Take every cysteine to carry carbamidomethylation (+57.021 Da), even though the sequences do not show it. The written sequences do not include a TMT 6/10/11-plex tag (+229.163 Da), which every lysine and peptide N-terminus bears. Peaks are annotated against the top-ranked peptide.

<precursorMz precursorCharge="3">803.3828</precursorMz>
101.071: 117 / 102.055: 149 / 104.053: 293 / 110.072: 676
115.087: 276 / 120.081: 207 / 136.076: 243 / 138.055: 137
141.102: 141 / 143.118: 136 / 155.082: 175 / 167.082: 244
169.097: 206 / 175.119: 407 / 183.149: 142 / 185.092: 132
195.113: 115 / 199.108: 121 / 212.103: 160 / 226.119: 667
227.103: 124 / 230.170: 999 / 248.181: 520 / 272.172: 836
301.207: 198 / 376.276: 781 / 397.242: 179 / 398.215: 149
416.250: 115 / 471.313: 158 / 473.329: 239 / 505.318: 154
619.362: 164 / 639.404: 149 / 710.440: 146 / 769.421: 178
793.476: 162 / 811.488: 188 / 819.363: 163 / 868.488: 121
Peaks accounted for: -
Call: not identified
Observed mass: 2407.127 Da

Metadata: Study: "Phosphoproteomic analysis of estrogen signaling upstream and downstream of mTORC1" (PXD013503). Sample organism: Homo sapiens. The sample: strain: MCF-7; material: cells; mixed conditions: estrogen; estrogen plus rapamycin. Data were collected on Q Exactive.